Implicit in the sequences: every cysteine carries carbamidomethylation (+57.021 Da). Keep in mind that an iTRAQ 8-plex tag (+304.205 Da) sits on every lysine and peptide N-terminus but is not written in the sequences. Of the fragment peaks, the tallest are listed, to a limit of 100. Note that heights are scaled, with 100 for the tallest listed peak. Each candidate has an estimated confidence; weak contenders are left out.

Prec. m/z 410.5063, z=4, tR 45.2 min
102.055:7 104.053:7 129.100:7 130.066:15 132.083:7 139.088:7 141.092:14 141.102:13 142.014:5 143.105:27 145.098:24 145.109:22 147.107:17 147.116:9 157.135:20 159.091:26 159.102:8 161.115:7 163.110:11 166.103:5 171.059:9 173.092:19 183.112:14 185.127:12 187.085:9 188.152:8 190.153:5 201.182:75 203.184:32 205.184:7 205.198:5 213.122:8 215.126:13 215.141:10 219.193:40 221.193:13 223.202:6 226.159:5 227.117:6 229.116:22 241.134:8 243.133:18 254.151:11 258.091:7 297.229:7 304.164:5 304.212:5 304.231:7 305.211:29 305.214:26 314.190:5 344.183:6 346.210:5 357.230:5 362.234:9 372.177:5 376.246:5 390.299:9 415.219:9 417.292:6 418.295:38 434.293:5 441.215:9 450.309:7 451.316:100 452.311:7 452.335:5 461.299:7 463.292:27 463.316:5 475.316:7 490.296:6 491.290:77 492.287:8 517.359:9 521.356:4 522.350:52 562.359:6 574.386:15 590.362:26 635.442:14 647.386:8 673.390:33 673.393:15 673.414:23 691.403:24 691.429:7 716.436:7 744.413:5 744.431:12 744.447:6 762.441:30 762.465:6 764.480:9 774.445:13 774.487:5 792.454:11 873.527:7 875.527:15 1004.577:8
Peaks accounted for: y1 +K (451.32), y1^2 (226.16), y2 +A (522.35), y3 +L (635.44), y4 +E (764.48), b1 +W (491.29), b2 +V (590.36), b3 +T (691.40), b4 +A (762.44), b5 +L (875.53), b6 +E (1004.58), y1-NH3 (434.29), b3-H2O (673.39), b4-H2O (744.43), a1 (463.29), a2 (562.36), internal TALE (415.22), immonium E (102.06), immonium W (159.09), whole tag (305.21)
Possible peptides:
  WVTALELAK - 99%
Calculated mass: 1637.9966 Da
Intensity explained: 34%
Backbone bonds with an ion: 8 of 8
Protein's organism: Mus musculus
Neutral mass: 1637.996 Da
Residues the ladder does not order: none

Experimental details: The sample derives from Mus musculus. Experimental condition: material: cultured fibroblast cells; time: 24 h treatment; medium: DMEM with 10% fetal bovine serum; mixed in run: normal NIH-3T3 and Ras-transformed NIH-3T3 cells treated with vehicle (DMSO), geldanamycin, PU-H71 or pochoxime A. Digestion: trypsin. The spectra were recorded on TripleTOF 5600.